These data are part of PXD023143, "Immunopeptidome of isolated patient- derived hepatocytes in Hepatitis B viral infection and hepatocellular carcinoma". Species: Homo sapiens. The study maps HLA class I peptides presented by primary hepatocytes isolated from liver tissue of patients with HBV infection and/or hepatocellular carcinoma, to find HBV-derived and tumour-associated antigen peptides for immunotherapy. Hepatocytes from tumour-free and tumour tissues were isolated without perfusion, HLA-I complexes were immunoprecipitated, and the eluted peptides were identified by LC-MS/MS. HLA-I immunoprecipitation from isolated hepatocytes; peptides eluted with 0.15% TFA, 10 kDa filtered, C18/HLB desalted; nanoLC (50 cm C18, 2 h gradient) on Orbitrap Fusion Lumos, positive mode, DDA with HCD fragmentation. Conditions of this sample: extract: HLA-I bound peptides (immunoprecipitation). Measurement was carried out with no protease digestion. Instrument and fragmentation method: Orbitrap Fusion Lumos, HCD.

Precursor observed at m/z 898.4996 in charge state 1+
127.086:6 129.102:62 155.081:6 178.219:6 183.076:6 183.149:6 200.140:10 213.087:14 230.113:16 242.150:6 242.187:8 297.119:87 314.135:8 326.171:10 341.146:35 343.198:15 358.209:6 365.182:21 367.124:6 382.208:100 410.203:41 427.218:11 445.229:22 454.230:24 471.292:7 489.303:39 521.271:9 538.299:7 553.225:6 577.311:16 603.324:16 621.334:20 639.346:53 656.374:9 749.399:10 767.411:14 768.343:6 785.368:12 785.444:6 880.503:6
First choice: (pyro)-QANIKTQL, probability 99%
PTMs: cyclisation to pyroglutamate on the N-terminus
Elemental formula: C39H67N11O13
Monoisotopic mass: 897.4920 Da
Mass error: +0.4 ppm
Intensity explained: 55%
Precursor neutral mass: 897.492 Da
Explained peaks: 382.208 a4; 297.119 b3; 639.346 b6; 410.203 b4; 489.303 y4; 621.334 b6-H2O; 343.198 y3-H2O; 767.411 b7; 749.399 b7-H2O; 521.271 b5-NH3; 538.299 b5; 471.292 y4-H2O; 242.150 y2-H2O; 183.076 b2; 358.209 int(KTQ); 155.081 a2